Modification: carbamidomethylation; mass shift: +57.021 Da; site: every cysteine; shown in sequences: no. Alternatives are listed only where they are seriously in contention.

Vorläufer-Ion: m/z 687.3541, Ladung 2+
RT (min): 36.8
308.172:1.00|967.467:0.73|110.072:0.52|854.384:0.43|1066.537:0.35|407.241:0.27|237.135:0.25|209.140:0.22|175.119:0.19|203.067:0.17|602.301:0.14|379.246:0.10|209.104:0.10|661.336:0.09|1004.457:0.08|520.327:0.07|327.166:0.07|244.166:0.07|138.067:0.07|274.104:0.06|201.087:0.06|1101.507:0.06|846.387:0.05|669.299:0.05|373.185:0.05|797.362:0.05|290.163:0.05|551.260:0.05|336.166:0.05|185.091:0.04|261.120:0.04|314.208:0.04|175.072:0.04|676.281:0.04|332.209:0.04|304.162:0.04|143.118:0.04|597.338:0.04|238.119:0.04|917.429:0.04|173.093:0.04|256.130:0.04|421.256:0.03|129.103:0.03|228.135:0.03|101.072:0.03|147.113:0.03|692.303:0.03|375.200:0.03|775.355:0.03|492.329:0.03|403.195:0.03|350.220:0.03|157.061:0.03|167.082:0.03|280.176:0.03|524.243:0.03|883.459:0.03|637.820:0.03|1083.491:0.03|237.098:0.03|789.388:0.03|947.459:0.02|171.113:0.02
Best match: VAHVIGQYMAER
Match probability: 90%
Runners-up: VAHVIGQFM[+15.9949]AER (10%)
Another sequence also explains some of the peaks.
Formula: C60H96N18O17S
Theoretical neutral mass: 1372.6922 Da
Cleavages seen: 10 of 11
From protein: Histidinol-phosphate aminotransferase (hisC, Q51687)
Species: Paracoccus denitrificans
Neutral mass: 1372.694 Da
Fragment ions for the leading candidate: 101.072 = immonium Q, 110.072 = immonium H, 143.118 = a2, 171.113 = b2, 173.093 = internal-AE-28, 175.119 = y1, 201.087 = internal-AE, 209.104 = internal-AH, 209.140 = internal-HV-28, 237.135 = internal-HV, 280.176 = a3, 290.163 = b3-18, 304.162 = y2, 308.172 = b3, 350.220 = internal-HVI, 375.200 = y3, 379.246 = a4, 407.241 = b4, 421.256 = internal-AHVI, 492.329 = a5, 520.327 = b5, 602.301 = y10^2, 637.820 = y11^2, 669.299 = y5, 797.362 = y6, 854.384 = y7, 967.467 = y8, 1066.537 = y9

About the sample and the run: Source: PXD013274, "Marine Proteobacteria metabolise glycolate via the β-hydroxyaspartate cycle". In terms of species, the sample is from Paracoccus denitrificans PD1222. The protease used was trypsin. Spectra were acquired on Q Exactive.